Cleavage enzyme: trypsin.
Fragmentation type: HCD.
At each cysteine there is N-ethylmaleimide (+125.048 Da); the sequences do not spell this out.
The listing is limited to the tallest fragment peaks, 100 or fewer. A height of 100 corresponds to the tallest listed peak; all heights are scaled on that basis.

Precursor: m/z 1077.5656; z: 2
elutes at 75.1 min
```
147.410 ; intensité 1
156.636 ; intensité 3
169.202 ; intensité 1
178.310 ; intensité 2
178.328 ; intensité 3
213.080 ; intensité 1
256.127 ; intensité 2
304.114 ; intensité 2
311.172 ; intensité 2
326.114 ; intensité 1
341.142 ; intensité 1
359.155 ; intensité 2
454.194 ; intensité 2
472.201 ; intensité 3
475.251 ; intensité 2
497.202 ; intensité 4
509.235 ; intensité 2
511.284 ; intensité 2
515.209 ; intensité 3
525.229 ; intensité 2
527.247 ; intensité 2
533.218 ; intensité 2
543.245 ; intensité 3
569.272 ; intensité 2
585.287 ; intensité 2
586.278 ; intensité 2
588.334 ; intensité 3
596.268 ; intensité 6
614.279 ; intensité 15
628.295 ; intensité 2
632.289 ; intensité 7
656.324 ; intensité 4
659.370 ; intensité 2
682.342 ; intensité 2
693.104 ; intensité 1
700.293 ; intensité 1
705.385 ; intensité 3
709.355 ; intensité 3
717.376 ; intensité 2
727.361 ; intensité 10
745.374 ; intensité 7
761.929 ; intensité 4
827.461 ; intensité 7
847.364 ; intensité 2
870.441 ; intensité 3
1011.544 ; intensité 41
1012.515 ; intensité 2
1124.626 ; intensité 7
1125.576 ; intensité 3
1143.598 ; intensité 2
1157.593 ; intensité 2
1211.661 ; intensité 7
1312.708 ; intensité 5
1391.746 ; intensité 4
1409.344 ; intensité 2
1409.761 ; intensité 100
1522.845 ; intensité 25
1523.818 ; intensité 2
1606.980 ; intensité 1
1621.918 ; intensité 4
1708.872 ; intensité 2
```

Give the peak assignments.
y4 475.251, y5 588.334, y6 659.370, y8 827.461, y10 1011.544, y11 1124.626, y12 1211.661, y13 1312.708, y14 1409.761, y14 2+ 705.385, y15 1522.845, y15 2+ 761.929, y16 1621.918, b4 359.155, b6 533.218, b7 632.289, b8 745.374, y14-H2O 1391.746, b4-H2O 341.142, b6-H2O 515.209, b7-H2O 614.279, b8-H2O 727.361, b12-H2O 1125.576, a8 717.376, internal SPA 256.127, internal SES 304.114

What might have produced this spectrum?
AASESSVLPTSLPSPAALEQAK (0.99)

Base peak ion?
The peak at m/z 1409.761 is the ion y14, which here means the last 14 residues (PTSLPSPAALEQAK), charge 1+.

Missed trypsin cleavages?
There are none.

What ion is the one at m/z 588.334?
The ion y5 accounts for m/z 588.334: the last 5 residues (LEQAK), charge 1+.